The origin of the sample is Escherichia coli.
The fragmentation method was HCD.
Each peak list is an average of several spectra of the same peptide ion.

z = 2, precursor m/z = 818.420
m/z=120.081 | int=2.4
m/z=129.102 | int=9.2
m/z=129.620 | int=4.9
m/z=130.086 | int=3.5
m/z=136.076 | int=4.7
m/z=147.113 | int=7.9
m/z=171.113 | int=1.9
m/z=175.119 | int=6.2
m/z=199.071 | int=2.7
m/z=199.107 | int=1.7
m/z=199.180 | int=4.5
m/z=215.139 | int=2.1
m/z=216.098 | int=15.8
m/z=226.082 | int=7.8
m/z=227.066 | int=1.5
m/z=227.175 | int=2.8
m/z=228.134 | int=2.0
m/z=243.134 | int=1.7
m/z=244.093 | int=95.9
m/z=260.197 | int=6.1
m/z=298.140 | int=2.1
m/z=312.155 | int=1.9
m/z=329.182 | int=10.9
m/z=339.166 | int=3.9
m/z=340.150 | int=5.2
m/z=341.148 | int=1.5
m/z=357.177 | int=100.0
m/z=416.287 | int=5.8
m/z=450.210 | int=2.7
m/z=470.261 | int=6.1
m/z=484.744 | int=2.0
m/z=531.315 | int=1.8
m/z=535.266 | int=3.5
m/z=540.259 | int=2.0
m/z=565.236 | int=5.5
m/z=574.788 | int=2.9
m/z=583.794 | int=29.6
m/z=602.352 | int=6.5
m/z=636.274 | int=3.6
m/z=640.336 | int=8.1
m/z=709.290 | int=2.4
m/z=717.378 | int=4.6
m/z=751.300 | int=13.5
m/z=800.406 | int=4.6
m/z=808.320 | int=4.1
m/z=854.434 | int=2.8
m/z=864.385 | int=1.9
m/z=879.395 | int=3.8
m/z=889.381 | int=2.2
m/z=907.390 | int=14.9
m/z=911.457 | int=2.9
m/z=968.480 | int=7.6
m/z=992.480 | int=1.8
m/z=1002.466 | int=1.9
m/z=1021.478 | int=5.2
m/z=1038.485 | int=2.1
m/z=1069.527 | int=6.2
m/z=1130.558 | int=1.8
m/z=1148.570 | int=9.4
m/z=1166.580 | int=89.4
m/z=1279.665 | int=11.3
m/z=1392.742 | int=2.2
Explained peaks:
* 147.113 = y1
* 260.197 = y2
* 416.287 = y4
* 531.315 = y5
* 602.352 = y6
* 717.378 = y7
* 854.434 = y8
* 911.457 = y9
* 968.480 = y10
* 484.744 = y10^2
* 1069.527 = y11
* 535.266 = y11^2
* 1166.580 = y12
* 583.794 = y12^2
* 1279.665 = y13
* 640.336 = y13^2
* 1392.742 = y14
* 244.093 = b2
* 357.177 = b3
* 470.261 = b4
* 129.102 = y1-18
* 130.086 = y1-17
* 1148.570 = y12-18
* 574.788 = y12-18^2
* 226.082 = b2-18
* 227.066 = b2-17
* 339.166 = b3-18
* 340.150 = b3-17
* 216.098 = a2
* 329.182 = a3
* 171.113 = internal PT-28
* 199.107 = internal PT
* 199.180 = internal II-28
* 215.139 = internal EI-28
* 227.175 = internal II
* 243.134 = internal EI
* 450.210 = internal PTGGH
* 565.236 = internal PTGGHD
* 341.148 = b3-17 iso1
Leading candidate: NEIIPTGGHDADGVLK - secure
Elemental formula: C70H114N20O25 | Theoretical neutral mass: 1634.8264 Da | Intensity explained: 84% | From protein: 3-ketoacyl-CoA thiolase FadA (fadA, P21151) | Species: Escherichia coli | Order not fixed by the main ion series: N1-E2, G13-V14